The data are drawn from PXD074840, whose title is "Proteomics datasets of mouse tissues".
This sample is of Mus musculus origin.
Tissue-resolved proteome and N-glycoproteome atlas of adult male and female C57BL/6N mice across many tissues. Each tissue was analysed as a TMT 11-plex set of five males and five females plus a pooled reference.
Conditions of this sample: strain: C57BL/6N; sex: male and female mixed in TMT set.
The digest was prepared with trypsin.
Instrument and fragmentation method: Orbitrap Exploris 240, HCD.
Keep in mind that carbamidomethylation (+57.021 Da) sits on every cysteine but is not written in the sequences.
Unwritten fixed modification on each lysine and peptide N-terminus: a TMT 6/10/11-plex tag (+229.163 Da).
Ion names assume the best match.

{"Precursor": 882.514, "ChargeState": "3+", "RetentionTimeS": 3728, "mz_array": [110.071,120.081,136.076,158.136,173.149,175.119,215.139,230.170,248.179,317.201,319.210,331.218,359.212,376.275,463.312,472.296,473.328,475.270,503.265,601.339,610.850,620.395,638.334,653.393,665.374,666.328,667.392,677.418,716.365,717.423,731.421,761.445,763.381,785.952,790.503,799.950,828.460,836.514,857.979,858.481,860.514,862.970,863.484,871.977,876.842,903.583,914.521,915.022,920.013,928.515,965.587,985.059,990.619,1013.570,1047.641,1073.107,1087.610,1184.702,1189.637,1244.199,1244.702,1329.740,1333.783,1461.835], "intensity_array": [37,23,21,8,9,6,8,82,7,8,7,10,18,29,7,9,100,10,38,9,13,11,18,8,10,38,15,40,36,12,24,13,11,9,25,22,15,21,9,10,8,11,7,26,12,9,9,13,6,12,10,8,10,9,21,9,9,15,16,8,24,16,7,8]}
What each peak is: 376.275 y1 +K | 473.328 y2 +P | 620.395 y3 +F | 677.418 y4 +G | 790.503 y5 +L | 903.583 y6 +I | 990.619 y7 +S | 1047.641 y8 +G | 1184.702 y9 +H | 965.587 y13^2 | 359.212 b1 +E | 472.296 b2 +L | 601.339 b3 +E | 716.365 b4 +D | 610.850 b6^2 +FK | 1333.783 b7 +L | 667.392 b7^2 | 1461.835 b8 +Q | 731.421 b8^2 | 799.950 b9^2 +H | 828.460 b10^2 +G | 871.977 b11^2 +S | 928.515 b12^2 +I | 985.059 b13^2 +L | 1013.570 b14^2 +G | 862.970 b11-H2O^2 | 920.013 b12-NH3^2 | 331.218 a1 | 876.842 parent-NH3^3 | 110.071 H immonium | 120.081 F immonium | 230.170 whole tag
Leading candidate: ELEDFKLQHGSILGFPK
Confidence: secure, 99%
Other contenders: none in contention
Mods: only the fixed ones
Elemental formula: C115[13C]12H200N25[15N]3O32
Calculated mass: 2644.5197 Da
Bonds covered: 15 of 16
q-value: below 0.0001
From protein: Glutamate dehydrogenase 1, mitochondrial (Glud1, P26443)
Protein positions: 347-363
Observed mass: 2644.520 Da
Stretches of unproven order: F5-K6